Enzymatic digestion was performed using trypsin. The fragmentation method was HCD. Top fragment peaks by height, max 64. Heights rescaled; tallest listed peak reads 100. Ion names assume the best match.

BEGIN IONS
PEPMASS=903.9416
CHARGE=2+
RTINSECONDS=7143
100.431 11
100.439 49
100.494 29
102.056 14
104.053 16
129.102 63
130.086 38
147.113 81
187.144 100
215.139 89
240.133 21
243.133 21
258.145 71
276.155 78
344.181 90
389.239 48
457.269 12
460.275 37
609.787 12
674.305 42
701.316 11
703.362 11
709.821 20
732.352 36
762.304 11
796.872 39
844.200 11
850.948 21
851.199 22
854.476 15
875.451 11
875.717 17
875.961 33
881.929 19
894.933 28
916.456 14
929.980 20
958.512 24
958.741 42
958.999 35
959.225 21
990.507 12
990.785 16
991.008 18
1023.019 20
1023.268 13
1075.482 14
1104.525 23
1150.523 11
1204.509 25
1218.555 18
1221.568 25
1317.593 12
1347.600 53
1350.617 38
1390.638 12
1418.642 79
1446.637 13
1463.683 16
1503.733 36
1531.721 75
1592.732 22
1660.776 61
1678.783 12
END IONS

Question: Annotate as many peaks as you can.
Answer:
m/z 147.113: y1
m/z 276.155: y2
m/z 389.239: y3
m/z 460.275: y4
m/z 703.362: y6
m/z 1150.523: y10
m/z 1221.568: y11
m/z 1350.617: y12
m/z 1463.683: y13
m/z 732.352: y13++
m/z 1592.732: y14
m/z 796.872: y14++
m/z 215.139: b2
m/z 344.181: b3
m/z 457.269: b4
m/z 916.456: b8
m/z 1104.525: b10
m/z 1218.555: b11
m/z 609.787: b11++
m/z 1347.600: b12
m/z 674.305: b12++
m/z 1418.642: b13
m/z 709.821: b13++
m/z 1531.721: b14
m/z 1660.776: b15
m/z 129.102: y1-H2O
m/z 130.086: y1-NH3
m/z 258.145: y2-H2O
m/z 701.316: b13-NH3++
m/z 187.144: a2
m/z 1390.638: a13
m/z 1503.733: a14
m/z 894.933: precursor-H2O++
m/z 243.133: internal LE
m/z 102.056: imm E
m/z 104.053: imm M

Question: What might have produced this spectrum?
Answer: TLEIEACRGMNEALEK
Est. probability: 99%
Other contenders: n/a

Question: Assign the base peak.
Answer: Ion a2 is the peak at m/z 187.144: the first 2 residues (TL), charge 1+, minus CO.

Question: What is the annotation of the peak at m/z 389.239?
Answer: m/z 389.239 is labelled y3, which refers to the last 3 residues (LEK), charge 1+.

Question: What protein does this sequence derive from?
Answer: Neurofilament light polypeptide (NEFL, P07196), residues 316 to 331.